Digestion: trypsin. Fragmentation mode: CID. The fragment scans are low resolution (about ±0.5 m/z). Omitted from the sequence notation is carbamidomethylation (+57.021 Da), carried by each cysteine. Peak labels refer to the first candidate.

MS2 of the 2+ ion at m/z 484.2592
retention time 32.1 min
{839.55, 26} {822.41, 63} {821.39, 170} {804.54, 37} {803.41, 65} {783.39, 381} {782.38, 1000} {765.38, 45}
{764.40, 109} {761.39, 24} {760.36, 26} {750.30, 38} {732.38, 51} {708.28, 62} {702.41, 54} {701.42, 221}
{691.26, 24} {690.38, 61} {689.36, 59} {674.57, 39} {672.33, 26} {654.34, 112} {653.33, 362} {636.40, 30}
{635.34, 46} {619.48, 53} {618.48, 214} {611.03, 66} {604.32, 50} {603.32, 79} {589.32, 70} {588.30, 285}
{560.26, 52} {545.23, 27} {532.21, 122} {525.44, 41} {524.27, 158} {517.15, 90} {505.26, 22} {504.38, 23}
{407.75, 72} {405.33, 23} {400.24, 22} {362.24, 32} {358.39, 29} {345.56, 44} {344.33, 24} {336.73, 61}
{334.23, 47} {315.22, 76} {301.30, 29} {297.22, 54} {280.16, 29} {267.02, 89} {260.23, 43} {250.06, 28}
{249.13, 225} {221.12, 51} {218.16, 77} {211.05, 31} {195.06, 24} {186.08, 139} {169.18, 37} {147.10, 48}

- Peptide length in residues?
  Its length is 8 residues.

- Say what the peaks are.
  147.10 y1 +K | 260.23 y2 +L | 524.27 y4 +TY | 653.33 y5 +E | 782.38 y6 +E | 186.08 b2 +GK | 315.22 b3 +E | 545.23 b5 +ET | 708.28 b6 +Y | 821.39 b7 +L | 635.34 y5-H2O | 764.40 y6-H2O | 297.22 b3-H2O | 690.38 b6-H2O | 803.41 b7-H2O | 517.15 a5 | 525.44 y4 iso1 | 654.34 y5 iso1 | 783.39 y6 iso1 | 804.54 b7-H2O iso1 | 822.41 b7 iso1

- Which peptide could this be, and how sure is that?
  GKEETYLK 0.99